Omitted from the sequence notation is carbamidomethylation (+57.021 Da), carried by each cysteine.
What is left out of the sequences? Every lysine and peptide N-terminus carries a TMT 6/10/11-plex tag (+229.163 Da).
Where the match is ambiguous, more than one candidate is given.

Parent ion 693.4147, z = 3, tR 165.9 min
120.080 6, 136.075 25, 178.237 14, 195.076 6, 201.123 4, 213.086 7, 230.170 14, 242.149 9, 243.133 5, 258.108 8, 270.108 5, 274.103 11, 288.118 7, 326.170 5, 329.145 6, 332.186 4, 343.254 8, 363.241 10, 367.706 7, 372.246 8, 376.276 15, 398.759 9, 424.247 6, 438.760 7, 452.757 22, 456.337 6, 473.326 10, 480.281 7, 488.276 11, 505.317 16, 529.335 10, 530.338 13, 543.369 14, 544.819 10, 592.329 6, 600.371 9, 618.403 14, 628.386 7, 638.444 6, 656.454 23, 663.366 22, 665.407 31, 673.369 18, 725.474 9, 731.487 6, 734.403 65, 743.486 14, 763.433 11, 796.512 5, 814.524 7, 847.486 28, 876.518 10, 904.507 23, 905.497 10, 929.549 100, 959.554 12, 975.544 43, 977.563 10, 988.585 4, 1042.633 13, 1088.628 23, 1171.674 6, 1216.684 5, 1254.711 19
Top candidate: LWAYLTIEQLLEK
Confidence: 99%
Modifications: only the fixed ones
Molecular formula: C94[13C]8H162N18[15N]2O25
Calculated mass: 2077.2229 Da
Cleavages seen: 11 of 12
Protein match: Inter-alpha-trypsin inhibitor heavy chain H3 (ITIH3, A0ABI8ADJ3)
Position in protein: 550-562
Protein's organism: Felis catus
Order not shown by the fragments: E8-Q9
Peak annotations:
mz,ion
136.075,Imm-Y
505.317,y2
376.276,y1
230.170,tag ion
618.403,y3
959.554,b6-H2O
763.433,b4
529.335,b2
977.563,b6
876.518,b5
600.371,b3
343.254,b1
731.487,y4
988.585,y6

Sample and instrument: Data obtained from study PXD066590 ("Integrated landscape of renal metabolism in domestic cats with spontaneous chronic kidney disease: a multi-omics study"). Biological source: Felis catus. The sample: material: kidney medulla. Digestion protease: trypsin. The data come from Orbitrap Fusion Lumos.